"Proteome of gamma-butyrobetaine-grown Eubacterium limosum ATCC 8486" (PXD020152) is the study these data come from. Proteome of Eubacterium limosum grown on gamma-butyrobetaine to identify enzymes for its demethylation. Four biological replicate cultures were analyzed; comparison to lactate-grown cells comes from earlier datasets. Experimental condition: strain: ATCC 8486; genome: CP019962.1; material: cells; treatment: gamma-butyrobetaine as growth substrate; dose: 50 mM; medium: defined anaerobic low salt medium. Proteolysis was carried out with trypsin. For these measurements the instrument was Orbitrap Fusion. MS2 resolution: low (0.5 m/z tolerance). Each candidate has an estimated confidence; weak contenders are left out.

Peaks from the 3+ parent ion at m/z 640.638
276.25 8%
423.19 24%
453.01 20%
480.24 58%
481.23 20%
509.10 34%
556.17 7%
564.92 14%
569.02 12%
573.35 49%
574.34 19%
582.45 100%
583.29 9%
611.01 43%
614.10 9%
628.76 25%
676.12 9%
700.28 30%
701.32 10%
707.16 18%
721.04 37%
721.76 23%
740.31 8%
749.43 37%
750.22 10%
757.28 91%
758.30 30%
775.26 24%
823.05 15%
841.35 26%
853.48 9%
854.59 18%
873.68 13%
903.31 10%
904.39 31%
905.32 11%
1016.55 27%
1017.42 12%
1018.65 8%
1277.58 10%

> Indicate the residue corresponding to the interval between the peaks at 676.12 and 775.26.
gap=99.14; residue=valine (V); residue mass=99.07

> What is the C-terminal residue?
Arginine, i.e. R.

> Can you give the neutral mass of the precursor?
1918.892 Da, found by subtracting 1.00728 from the m/z and multiplying the difference by 3.

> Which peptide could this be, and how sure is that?
DVTC[Carbamidomethyl]EAVQLFGGYGFTR (confident)

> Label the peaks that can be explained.
m/z 276.25: y(2)
m/z 423.19: y(3)
m/z 453.01: y(8)^2+
m/z 480.24: y(4)
m/z 481.23: y(4) isotope
m/z 509.10: y(9)^2+ or b(9)^2+
m/z 573.35: y(10)^2+
m/z 582.45: b(10)^2+
m/z 611.01: b(11)^2+
m/z 676.12: b(6)
m/z 700.28: y(6)
m/z 701.32: y(6) isotope
m/z 721.04: b(13)^2+
m/z 740.31: y(7)-NH3 or b(14)-H2O^2+
m/z 749.43: b(14)^2+
m/z 757.28: y(7)
m/z 758.30: y(7) isotope
m/z 775.26: b(7)
m/z 823.05: b(15)^2+
m/z 853.48: y(15)^2+
m/z 873.68: b(16)^2+
m/z 903.31: b(8)
m/z 904.39: y(8)
m/z 905.32: y(8) isotope
m/z 1016.55: b(9)
m/z 1277.58: b(12)

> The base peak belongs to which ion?
m/z 582.45 is labelled b(10)^2+, which refers to the first 10 residues (DVTCEAVQLF), charge 2+.